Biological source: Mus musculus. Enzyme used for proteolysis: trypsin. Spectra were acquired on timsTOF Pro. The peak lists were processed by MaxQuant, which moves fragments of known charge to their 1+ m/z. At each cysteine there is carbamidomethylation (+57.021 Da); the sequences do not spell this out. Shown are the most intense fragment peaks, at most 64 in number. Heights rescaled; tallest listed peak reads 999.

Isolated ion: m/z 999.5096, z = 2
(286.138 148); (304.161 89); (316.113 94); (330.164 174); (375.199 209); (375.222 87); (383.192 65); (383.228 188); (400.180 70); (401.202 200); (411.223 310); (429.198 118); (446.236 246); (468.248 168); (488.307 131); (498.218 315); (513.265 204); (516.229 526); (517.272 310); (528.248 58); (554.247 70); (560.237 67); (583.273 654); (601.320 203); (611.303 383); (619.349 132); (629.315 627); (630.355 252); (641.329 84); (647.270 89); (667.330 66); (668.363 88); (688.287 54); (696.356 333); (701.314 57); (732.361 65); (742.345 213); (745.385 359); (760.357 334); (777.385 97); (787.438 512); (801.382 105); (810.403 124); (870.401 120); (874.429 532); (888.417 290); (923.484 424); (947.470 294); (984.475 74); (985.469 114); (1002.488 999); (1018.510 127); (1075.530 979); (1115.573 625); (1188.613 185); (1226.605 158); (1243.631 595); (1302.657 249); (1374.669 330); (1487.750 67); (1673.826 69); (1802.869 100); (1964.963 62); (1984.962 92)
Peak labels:
* 286.14 = IGD internal
* 375.22 = y3
* 383.23 = a4
* 400.18 = GDIN internal
* 411.22 = b4
* 468.25 = b5
* 488.31 = y4
* 528.25 = PAMLD internal
* 583.27 = b6
* 619.35 = y5
* 641.33 = PAMLDL internal
* 668.36 = a7
* 696.36 = b7
* 787.44 = y7
* 810.40 = b8
* 923.48 = b9
* 947.47 = y8
* 1018.51 = y9
* 1075.53 = y10
* 1188.61 = y11
* 1302.66 = y12
Peptide: (pyro)-QSVIGDINIGACPAMLDLK 99%
Modifications: cyclisation to pyroglutamate on the N-terminus | Monoisotopic mass: 1996.9962 Da | Precursor error: +4.2 ppm | Matched intensity: 35% | Cleavages seen: 12 of 18 | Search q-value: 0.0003 | Protein match: Acyl-Coenzyme A binding domain containing 7 (Acbd7, A0A2I3BRA0) | Protein positions: 35-53 | Taxon: Mus musculus | Neutral mass: 1997.005 Da | Order taken from the database: Q1-I4, P13-A14, D17-K19